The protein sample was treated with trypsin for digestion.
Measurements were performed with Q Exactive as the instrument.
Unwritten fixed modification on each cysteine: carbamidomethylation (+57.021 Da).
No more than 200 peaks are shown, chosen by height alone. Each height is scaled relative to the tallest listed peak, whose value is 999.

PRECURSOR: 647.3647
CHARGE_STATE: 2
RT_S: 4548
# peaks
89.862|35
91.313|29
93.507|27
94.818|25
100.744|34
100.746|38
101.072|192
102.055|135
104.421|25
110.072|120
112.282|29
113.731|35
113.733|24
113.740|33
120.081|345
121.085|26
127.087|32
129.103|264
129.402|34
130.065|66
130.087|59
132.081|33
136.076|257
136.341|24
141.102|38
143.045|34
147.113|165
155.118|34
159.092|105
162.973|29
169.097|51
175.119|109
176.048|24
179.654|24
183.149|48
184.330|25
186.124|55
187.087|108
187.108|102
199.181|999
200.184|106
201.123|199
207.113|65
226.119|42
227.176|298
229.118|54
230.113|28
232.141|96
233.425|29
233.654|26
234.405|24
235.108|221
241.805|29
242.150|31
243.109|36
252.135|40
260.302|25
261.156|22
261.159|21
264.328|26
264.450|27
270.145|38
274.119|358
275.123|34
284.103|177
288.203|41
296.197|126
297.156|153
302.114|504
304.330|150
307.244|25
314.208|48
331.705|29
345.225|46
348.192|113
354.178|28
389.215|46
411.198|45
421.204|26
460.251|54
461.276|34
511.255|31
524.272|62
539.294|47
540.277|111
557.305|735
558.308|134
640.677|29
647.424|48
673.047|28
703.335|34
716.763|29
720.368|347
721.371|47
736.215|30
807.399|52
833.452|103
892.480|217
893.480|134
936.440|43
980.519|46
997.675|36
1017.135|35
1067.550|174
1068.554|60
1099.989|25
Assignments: [(147.113, "y1+"), (261.156, "y2+"), (389.215, "y3+"), (460.251, "y4+"), (557.305, "y5+"), (720.368, "y6+"), (833.452, "y7+"), (980.519, "y8+"), (1067.550, "y9+"), (227.176, "b2+"), (314.208, "b3+"), (461.276, "b4+"), (129.103, "y1-H2O+"), (130.087, "y1-NH3+"), (540.277, "y5-NH3+"), (703.335, "y6-NH3+"), (296.197, "b3-H2O+"), (199.181, "a2+"), (141.102, "internal PA-CO"), (169.097, "internal PA"), (201.123, "internal IS"), (207.113, "internal SF-CO"), (235.108, "internal SF"), (243.109, "internal QN"), (261.159, "internal FL"), (297.156, "internal PAQ"), (348.192, "internal ISF"), (411.198, "internal PAQN"), (511.255, "internal SFLY"), (101.072, "imm(Q)"), (120.081, "imm(F)"), (136.076, "imm(Y)"), (121.085, "imm(F) 13C"), (200.184, "a2+ 13C"), (558.308, "y5+ 13C"), (721.371, "y6+ 13C"), (1068.554, "y9+ 13C")]
Matches:
  LISFLYPAQNK 99%
Mods: none
Precursor mass error: +1.5 ppm
Neutral mass: 1292.715 Da
Residues whose order the peaks leave open: none